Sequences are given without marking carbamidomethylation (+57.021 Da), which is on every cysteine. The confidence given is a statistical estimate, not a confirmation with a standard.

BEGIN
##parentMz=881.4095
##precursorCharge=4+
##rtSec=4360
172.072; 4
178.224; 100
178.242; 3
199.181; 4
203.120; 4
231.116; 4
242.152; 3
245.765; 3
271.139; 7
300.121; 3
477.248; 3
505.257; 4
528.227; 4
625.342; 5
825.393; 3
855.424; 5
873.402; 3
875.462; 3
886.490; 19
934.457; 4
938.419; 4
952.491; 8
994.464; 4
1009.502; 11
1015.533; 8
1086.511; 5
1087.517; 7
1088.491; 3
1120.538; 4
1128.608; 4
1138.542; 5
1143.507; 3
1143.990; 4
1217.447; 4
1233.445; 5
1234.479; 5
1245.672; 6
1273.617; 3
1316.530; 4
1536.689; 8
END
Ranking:
- M[Oxidation]ESQNQPSHENPIVHEIPSDVEGPTEELAHR [60%]
- another sequence or form [40%]
Measured neutral mass: 3521.609 Da
Assigned peaks:
ion	m/z
b3-CH4SO	300.121
y9²⁺	505.257
y5	625.342
y7	855.424
y8-H2O	934.457
y8	952.491
y9	1009.502
y10-H2O	1120.538
y10	1138.542
b20²⁺	1143.507

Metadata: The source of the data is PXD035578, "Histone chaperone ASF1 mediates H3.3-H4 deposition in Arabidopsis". Species of origin: Arabidopsis thaliana. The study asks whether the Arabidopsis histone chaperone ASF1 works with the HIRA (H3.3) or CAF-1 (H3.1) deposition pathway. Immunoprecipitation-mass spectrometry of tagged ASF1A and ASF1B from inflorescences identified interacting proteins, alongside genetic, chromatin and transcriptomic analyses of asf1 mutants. The sample: strain: Col-0; method: IP-MS, 140 min gradient, Orbitrap. Enzymatic digestion was performed using trypsin. Fragmentation was carried out by HCD.